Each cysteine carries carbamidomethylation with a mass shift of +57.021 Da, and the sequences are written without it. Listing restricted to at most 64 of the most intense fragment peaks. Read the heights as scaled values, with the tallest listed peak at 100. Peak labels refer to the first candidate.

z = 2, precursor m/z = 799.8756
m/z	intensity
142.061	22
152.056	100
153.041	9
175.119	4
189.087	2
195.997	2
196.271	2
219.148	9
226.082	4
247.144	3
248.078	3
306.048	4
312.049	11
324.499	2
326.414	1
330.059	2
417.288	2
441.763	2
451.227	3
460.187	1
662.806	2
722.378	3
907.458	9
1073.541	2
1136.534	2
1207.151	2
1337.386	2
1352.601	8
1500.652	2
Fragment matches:
y1 +R: 175.119
y3 +FE: 451.227
y6 +ATV: 722.378
y8 +GQ: 907.458
y10 +ND: 1136.534
y12 +SE: 1352.601
b2 +VF: 247.144
a2: 219.148
Matches:
- VFSENDGQATVFER - 0.90
Modifications: none; Molecular formula: C69H103N19O25; Theoretical neutral mass: 1597.7372 Da; Precursor error: -0.4 ppm; Intensity explained: 19%; Backbone bonds with an ion: 6 of 13

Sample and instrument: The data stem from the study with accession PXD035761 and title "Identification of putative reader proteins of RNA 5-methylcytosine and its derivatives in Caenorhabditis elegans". The sample was obtained from Caenorhabditis elegans. Sample details: material: whole worm lysate, RNA bait pulldown; time: gravid adult; medium: NGM plates with E. coli HB101. The peptides come from proteins digested with trypsin. Note that the instrument was Q Exactive. The peak lists were processed by MaxQuant, which moves fragments of known charge to their 1+ m/z.